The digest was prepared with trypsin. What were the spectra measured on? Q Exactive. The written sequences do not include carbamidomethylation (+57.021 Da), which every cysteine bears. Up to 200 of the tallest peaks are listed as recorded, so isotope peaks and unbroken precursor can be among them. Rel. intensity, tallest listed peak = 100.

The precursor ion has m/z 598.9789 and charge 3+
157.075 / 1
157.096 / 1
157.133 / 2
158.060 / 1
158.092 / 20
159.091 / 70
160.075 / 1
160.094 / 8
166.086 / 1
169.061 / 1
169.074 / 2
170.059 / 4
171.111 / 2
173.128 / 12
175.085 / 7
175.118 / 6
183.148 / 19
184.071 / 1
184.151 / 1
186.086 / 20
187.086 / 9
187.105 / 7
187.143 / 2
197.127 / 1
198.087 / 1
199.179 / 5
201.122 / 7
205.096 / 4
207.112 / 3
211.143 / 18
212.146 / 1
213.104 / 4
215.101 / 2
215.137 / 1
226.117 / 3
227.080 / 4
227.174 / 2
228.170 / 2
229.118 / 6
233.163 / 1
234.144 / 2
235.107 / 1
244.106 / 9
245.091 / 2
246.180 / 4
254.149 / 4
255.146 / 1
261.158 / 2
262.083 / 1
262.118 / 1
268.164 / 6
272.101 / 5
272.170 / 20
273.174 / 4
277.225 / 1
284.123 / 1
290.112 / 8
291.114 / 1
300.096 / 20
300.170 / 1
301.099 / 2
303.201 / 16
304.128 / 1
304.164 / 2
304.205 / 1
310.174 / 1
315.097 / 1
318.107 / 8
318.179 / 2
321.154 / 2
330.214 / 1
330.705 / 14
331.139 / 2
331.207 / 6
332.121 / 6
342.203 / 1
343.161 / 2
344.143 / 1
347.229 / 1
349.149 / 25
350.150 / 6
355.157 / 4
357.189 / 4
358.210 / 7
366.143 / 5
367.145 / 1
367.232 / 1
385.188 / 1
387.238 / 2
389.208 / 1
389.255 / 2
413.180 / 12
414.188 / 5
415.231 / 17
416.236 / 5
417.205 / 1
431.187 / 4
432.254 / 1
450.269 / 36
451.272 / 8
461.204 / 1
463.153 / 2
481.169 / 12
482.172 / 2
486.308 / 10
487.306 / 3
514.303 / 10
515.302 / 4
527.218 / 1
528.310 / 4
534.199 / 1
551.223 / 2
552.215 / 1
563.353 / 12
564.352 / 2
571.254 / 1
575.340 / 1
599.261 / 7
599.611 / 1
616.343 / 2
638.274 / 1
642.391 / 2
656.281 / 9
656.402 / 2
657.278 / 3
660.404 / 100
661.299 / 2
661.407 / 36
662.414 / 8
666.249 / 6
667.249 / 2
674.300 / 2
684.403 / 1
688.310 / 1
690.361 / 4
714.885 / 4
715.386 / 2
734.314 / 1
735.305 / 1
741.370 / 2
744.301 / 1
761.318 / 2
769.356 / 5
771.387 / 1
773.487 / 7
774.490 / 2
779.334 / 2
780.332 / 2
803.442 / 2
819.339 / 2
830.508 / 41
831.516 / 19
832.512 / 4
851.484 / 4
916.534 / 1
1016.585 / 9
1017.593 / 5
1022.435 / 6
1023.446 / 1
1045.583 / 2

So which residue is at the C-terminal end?
Lysine, i.e. K.

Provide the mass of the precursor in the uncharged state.
First m/z − 1.00728, then × 3: 1793.915 Da.

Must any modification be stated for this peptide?
Yes, it is modified: oxidation on W4.

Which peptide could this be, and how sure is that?
NAYW(ox)DLWGLPLFGVK (0.90)

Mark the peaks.
GV internal: 157.10
a2: 158.09
imm W: 159.09
imm W+i: 160.09
b2-17: 169.06
GL internal: 171.11
LP-28 internal: 183.15
LP-28 internal+i: 184.15
b2: 186.09
DL-28 internal: 201.12
FG internal: 205.10
AY-28 internal: 207.11
LP internal: 211.14
LP internal+i: 212.15
y2-18: 228.17
DL internal: 229.12
LF-28 internal: 233.16
AY internal: 235.11
WG internal: 244.11
y2: 246.18
LF internal: 261.16
GLP internal: 268.16
W(ox)D-28 internal: 290.11
W(ox)D-28 internal+i: 291.11
LW internal: 300.17
y3: 303.20
FGV internal: 304.16
y3+i: 304.21
W(ox)D internal: 318.11
LFG internal: 318.18
a3: 321.15
y6^2: 330.71
b3-18: 331.14
y6^2+i: 331.21
b3-17: 332.12
b3: 349.15
b3+i: 350.15
LWG internal: 357.19
PLF internal: 358.21
YW(ox) internal: 366.14
YW(ox) internal+i: 367.15
PLFG internal: 415.23
PLFG internal+i: 416.24
W(ox)DL internal: 431.19
y4: 450.27
y4+i: 451.27
YW(ox)D internal: 481.17
YW(ox)D internal+i: 482.17
PLFGV internal: 514.30
PLFGV internal+i: 515.30
b4-17: 534.20
b4: 551.22
y5: 563.35
y5+i: 564.35
y6: 660.40
y6+i: 661.41
y6+2i: 662.41
b5: 666.25
b5+i: 667.25
y12-18^2: 714.89
y12-18^2+i: 715.39
b6-18: 761.32
y7: 773.49
y7+i: 774.49
b6: 779.33
b6+i: 780.33
y8: 830.51
y8+i: 831.52
y8+2i: 832.51
y9: 1016.59
y9+i: 1017.59
b8: 1022.44
b8+i: 1023.45

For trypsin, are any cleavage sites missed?
No site was missed.